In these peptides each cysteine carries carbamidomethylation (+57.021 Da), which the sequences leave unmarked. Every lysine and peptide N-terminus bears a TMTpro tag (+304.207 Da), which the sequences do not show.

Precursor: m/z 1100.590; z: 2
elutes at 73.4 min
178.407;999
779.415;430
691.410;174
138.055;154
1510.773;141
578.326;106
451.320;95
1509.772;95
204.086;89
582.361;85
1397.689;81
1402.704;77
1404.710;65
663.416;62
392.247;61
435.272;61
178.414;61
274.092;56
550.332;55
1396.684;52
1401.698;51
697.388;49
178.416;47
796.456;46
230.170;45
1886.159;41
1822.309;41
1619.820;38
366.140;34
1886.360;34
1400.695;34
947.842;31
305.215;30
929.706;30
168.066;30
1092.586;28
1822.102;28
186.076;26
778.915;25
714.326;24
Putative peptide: SWLPQNCTLVDMK 0.99
PTMs: only the fixed ones; Molecular formula: C85[13C]14H160N20[15N]4O27S2; Theoretical neutral mass: 2199.1677 Da; Explained intensity: 28%; Cleavages seen: 7 of 12; Source protein: Bifunctional phosphoribosylaminoimidazole carboxylase/phosphoribosylaminoimidazole succinocarboxamide synthetase (PAICS, P22234); Protein positions: 179-191; Taxon: Homo sapiens; Precursor neutral mass: 2199.165 Da; Order not shown by the fragments: P4-L9
Annotation: y1 = 451.320, y2 = 582.361, y3 = 697.388, y4 = 796.456, y10 = 1509.772, b1 = 392.247, b2 = 578.326, b3 = 691.410, a2 = 550.332, a3 = 663.416, int. PQNCTL = 714.326, cleaved tag = 305.215, y10 isotope = 1510.773

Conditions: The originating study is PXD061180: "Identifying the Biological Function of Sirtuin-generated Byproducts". Derived from Homo sapiens. Sample conditions: strain: HCT116; material: cell lysate; extract: soluble fraction after 48-58 °C heat gradient; multiplexed treatments: water control, O-acetyl-ADP-ribose, ADP-ribose, nicotinamide, NAD, AMP (1 mM each). The proteins had been digested by trypsin. Instrument and fragmentation method: Orbitrap Fusion Lumos, HCD.